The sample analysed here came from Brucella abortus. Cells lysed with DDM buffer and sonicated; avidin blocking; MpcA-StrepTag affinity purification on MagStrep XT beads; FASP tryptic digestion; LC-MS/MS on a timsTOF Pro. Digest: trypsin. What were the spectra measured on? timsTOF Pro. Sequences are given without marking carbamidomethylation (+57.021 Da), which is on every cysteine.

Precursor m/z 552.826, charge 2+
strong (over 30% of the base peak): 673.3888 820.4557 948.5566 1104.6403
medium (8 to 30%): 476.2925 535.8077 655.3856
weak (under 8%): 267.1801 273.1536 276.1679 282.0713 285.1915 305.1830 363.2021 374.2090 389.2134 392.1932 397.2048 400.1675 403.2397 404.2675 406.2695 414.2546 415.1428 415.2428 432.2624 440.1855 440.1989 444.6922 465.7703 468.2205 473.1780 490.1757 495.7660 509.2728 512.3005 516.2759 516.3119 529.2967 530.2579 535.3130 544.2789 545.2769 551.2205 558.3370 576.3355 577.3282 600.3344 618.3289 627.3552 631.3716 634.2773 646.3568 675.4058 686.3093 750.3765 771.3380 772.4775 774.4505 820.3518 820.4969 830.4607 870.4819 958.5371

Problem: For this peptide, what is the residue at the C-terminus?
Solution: Residue: lysine (K).

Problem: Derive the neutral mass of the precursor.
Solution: By the relation M = (m/z − 1.00728) × 2, M is 1103.637 Da.

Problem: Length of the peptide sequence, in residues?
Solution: It has 11 residues.

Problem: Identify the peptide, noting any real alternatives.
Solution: GVKFPTAVSAK, probability 99%

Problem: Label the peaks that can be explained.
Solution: y7 at 673.39, y9 at 948.56, y8 at 820.46, parent at 1104.64, y7-H2O at 655.39, b4-H2O at 414.25, b4 at 432.26, b9-NH3 at 870.48, a4 at 404.27, y9-H2O^2+ at 465.77, y3 at 305.18, b3 at 285.19, y6 at 576.34, b10 at 958.54, b3-H2O at 267.18

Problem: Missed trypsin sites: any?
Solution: Yes, 1; the enzyme did not cut after K3.

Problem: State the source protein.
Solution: Antifreeze protein (BruAb1_0651, Q57EA8), residues 155 to 165.

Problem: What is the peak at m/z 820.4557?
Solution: At m/z 820.4557: y8, corresponding to the last 8 residues (FPTAVSAK), charge 1+.

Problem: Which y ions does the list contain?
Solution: y3, y6, y7, y8 and y9.